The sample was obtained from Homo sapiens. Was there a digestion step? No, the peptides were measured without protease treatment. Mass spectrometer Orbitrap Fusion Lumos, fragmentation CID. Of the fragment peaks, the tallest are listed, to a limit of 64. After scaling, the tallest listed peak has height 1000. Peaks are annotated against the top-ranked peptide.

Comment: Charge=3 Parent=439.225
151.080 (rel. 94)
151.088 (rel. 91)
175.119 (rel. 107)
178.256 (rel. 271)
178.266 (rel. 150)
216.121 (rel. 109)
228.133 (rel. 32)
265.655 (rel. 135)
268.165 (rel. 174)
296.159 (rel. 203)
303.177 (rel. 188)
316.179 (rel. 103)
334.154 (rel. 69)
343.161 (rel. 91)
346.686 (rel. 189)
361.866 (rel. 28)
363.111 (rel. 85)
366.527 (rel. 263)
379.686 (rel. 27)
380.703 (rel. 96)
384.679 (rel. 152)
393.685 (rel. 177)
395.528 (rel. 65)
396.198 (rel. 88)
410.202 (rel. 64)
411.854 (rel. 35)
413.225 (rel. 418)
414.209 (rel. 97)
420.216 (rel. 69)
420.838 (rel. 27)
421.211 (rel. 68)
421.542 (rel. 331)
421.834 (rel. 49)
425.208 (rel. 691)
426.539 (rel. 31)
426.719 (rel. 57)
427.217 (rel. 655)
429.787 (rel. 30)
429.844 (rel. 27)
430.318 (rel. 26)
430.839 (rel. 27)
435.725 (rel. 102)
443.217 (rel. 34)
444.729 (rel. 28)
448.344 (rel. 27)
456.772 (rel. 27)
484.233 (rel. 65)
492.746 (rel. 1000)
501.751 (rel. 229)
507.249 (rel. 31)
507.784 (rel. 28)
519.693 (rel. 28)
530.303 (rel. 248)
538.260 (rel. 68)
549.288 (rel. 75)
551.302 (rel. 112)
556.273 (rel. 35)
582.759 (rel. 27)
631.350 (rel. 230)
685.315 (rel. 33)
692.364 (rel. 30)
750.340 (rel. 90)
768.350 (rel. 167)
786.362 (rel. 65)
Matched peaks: 175.119 = y1 | 303.177 = y2 | 216.121 = y3^2 | 530.303 = y4 | 265.655 = y4^2 | 631.350 = y5 | 316.179 = y5^2 | 380.703 = y6^2 | 444.729 = y7^2 | 501.751 = y8^2 | 556.273 = b5 | 685.315 = b6 | 786.362 = b7 | 413.225 = y3-H2O | 414.209 = y3-NH3 | 435.725 = y7-H2O^2 | 492.746 = y8-H2O^2 | 549.288 = y9-H2O^2 | 296.159 = b3-H2O | 410.202 = b4-H2O | 538.260 = b5-H2O | 768.350 = b7-H2O
Candidate peptides:
  EAINQETVQQR 99%
Modified residues: none; Calculated mass: 1314.6528 Da; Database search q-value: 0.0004; Source protein: Microtubule-associated protein 2 (MAP2, P11137); Protein positions: 413-423; Organism: Homo sapiens